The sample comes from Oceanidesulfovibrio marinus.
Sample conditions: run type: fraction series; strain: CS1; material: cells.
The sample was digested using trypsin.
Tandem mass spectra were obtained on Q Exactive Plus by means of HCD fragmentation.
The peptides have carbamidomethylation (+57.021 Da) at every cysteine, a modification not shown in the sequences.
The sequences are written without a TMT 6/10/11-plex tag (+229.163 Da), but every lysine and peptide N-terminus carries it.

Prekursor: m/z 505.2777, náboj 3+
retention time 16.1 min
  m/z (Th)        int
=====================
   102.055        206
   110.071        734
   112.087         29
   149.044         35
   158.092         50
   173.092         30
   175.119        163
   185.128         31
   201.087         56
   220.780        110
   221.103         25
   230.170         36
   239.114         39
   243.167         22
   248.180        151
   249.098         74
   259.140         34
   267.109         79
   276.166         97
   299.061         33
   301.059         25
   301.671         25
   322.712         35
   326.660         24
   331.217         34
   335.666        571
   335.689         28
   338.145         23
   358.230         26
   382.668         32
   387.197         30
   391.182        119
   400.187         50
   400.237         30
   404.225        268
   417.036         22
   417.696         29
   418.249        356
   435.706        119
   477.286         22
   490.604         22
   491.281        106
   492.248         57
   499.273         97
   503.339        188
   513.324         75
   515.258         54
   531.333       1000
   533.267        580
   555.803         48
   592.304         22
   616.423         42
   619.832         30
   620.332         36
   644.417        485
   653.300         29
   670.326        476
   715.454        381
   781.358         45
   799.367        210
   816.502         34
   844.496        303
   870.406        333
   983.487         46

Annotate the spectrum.
- y1 +R, 175.119
- y2 +T, 276.166
- y3 +Q, 404.225
- y4 +E, 533.267
- y5 +H, 670.326
- y5^2, 335.666
- y6 +E, 799.367
- y6^2, 400.187
- y7 +A, 870.406
- y7^2, 435.706
- y8 +I, 983.487
- y8^2, 492.248
- y10^2 +SI, 592.304
- b1 +T, 331.217
- b2 +S, 418.249
- b3 +I, 531.333
- b4 +I, 644.417
- b5 +A, 715.454
- b6 +E, 844.496
- b7^2 +H, 491.281
- b8^2 +E, 555.803
- b9^2 +Q, 619.832
- y1-NH3, 158.092
- y2-NH3, 259.140
- y3-NH3, 387.197
- y4-H2O, 515.258
- y5-NH3, 653.300
- y5-H2O^2, 326.660
- y6-H2O, 781.358
- y6-H2O^2, 391.182
- b2-H2O, 400.237
- b3-H2O, 513.324
- a3, 503.339
- a4, 616.423
- a6, 816.502
- prec-H2O^3, 499.273
- int AE-CO, 173.092
- int IA, 185.128
- int AE, 201.087
- int EH-CO, 239.114
- int EH-H2O, 249.098
- int EH, 267.109
- int AEH, 338.145
- immonium E, 102.055
- immonium H, 110.071
- immonium R-NH3, 112.087
- whole tag, 230.170
- b9^2 13C, 620.332

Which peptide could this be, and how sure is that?
TSIIAEHEQTR
Estimated probability: 99%

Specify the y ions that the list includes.
y1, y2, y3, y4, y5, y6, y7, y8 and y10.